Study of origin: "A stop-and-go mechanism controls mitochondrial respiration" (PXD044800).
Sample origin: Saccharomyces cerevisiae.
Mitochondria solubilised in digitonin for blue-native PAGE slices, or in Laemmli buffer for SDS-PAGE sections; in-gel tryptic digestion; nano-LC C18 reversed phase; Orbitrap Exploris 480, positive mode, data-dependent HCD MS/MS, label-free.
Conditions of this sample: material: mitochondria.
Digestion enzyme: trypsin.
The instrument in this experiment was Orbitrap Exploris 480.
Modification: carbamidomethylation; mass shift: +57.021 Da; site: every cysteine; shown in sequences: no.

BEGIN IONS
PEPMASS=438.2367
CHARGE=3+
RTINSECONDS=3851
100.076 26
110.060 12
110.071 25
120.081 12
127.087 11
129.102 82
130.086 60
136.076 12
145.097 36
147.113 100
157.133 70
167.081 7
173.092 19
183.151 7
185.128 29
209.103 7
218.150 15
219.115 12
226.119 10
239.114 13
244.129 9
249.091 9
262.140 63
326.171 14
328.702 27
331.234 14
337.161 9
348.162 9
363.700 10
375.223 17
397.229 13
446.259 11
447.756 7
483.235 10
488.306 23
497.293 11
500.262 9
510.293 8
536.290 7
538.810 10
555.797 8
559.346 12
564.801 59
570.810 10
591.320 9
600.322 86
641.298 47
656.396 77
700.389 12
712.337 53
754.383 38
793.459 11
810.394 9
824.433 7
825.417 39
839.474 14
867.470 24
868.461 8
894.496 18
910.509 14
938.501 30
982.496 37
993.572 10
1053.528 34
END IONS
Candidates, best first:
* ATM[Oxidation]VTHPLDLAK - almost certain, 99%
Theoretical neutral mass: 1311.6857 Da | Intensity explained: 39% | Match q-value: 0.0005 | From protein: Mitochondrial dicarboxylate transporter (DIC1, Q06143) | Organism: Saccharomyces cerevisiae | Neutral mass: 1311.688 Da
Assigned peaks:
mz,ion
147.11,y1
129.10,y1-18
656.40,y6
130.09,y1-17
145.10,a2
328.70,y6^2
110.07,Imm-H
173.09,b2
894.50,y8
218.15,y2
326.17,PLD internal
331.23,y3
397.23,y7^2
559.35,y5
497.29,y9^2
446.26,y4
793.46,y7
570.81,y10^2
538.81,y10-64^2
993.57,y9
510.29,PLDLA internal
447.76,y8^2